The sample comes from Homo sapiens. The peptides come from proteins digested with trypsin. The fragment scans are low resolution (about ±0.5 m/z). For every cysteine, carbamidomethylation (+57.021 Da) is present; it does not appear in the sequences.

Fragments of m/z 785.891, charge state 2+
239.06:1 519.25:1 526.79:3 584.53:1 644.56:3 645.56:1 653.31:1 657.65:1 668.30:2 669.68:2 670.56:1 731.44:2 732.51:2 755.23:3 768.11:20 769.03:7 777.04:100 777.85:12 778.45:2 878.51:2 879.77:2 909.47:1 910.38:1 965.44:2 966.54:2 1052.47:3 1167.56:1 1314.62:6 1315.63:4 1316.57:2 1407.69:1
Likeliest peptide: [+42.0106]-LTFDSSFSPNTGKK [very likely, 85%]
Modifications: acetylation on the N-terminus
Formula: C70H107N17O24
Monoisotopic mass: 1569.7675 Da
Matched intensity: 64%
Backbone bonds with an ion: 4 of 13
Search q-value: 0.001
Protein match: Non-selective voltage-gated ion channel VDAC1 (VDAC1, P21796)
Taxon: Homo sapiens
Assigned peaks: 519.25 = b4, 526.79 = y10 2+, 644.56 = y6, 645.56 = y6 M+1, 731.44 = y7, 777.04 = precursor-H2O 2+, 1052.47 = y10, 1314.62 = y12, 1315.63 = y12 M+1, 1407.69 = b13-NH3